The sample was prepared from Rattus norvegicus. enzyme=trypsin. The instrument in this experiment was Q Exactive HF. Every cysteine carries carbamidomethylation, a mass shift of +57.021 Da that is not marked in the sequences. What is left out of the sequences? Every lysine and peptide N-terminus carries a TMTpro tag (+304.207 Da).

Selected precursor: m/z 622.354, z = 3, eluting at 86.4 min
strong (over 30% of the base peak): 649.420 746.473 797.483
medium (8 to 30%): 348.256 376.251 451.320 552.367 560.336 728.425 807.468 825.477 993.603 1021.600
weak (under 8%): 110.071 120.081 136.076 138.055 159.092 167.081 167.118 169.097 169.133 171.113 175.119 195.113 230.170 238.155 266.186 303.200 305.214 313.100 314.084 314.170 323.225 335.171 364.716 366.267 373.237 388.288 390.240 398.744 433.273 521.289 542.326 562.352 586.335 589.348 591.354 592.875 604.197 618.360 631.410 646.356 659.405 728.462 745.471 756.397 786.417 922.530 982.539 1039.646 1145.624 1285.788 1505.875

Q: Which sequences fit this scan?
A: APSVS[Phospho]PPVPPTK
Assignment confidence: 99%

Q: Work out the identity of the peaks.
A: PP-28 internal at 167.12, PP internal at 195.11, tag ion at 305.21, a1 at 348.26, b1 at 376.25, y1 at 451.32, b3-18 at 542.33, y2 at 552.37, b3 at 560.34, y3-18 at 631.41, y3 at 649.42, b4 at 659.41, b5-98 at 728.43, y4-18 at 728.46, y4 at 746.47, b6-98 at 825.48, b7-98 at 922.53, b8-98 at 1021.60, y7 at 1039.65